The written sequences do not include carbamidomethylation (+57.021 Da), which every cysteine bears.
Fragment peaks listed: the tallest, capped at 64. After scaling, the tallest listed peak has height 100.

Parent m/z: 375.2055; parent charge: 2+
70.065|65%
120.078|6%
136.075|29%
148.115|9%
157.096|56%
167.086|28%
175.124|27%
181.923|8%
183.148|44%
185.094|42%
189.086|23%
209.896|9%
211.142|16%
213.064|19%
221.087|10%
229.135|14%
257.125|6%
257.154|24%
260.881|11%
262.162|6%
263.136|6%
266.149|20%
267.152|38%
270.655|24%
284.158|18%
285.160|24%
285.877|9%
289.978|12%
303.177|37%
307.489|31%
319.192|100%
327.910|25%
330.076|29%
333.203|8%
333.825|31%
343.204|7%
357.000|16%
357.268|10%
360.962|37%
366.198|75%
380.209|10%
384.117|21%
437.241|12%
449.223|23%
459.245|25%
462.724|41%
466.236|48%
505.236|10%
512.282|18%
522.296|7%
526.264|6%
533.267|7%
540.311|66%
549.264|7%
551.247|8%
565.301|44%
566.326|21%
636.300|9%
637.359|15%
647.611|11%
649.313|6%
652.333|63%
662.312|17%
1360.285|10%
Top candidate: PSVYGAR - strong
Modified residues: none
Elemental formula: C33H52N10O10
From protein: V-type proton ATPase catalytic subunit A (L484_003800, W9S238)
Location: 2-8
Fragment ions:
* 70.07 = P immonium
* 136.08 = Y immonium
* 157.10 = a2
* 185.09 = b2
* 266.15 = b3-H2O
* 284.16 = b3
* 303.18 = y3
* 366.20 = precursor-H2O++
* 466.24 = y4
* 565.30 = y5
* 652.33 = y6

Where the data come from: Sample origin: Morus alba. Conditions of this sample: material: suspension culture cells; extract: total protein, phenol extraction, tryptic digest; treatment: control (unelicited); time: 72 h. The proteins had been digested by trypsin. Mass spectrometer: 6550 iFunnel Q-TOF LC/MS. Fragmentation method: CID.